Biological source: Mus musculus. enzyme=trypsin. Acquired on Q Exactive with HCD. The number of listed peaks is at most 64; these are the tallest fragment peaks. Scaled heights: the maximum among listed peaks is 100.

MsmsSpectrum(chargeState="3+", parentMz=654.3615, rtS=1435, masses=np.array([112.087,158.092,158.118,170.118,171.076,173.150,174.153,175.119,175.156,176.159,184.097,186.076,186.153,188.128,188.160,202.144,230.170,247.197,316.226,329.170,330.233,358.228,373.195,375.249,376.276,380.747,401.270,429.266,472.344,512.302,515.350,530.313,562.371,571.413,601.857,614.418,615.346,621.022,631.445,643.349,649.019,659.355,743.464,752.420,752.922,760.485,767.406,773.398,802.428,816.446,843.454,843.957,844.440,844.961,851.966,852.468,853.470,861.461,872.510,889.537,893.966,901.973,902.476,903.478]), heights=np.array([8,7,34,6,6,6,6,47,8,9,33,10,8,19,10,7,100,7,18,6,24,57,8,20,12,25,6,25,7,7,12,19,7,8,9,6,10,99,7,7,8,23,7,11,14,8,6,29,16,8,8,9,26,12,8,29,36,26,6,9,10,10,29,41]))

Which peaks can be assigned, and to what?
immonium R-NH3 112.09; y1-NH3 158.09; y1 175.12; tag ion 230.17; y3^2+ 316.23; a1 330.23; b1 358.23; y4^2+ 380.75; a2 401.27; b2 429.27; b3-H2O 512.30; y2-NH3 515.35; b3 530.31; y3-NH3 614.42; y3 631.45; y8-NH3^2+ 643.35; b4 659.36; y4-NH3 743.46; y4 760.49; b5 773.40; y11^2+ 802.43; a6 816.45; b6 844.44; y5-NH3 872.51; y5 889.54

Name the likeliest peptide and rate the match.
- (tmt)-QATENAK(succ)EEVK(tmt)R, good, 90%

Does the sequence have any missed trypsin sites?
1 left uncut: after K11.

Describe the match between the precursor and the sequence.
Computed m/z 654.3616, giving -0.2 ppm error.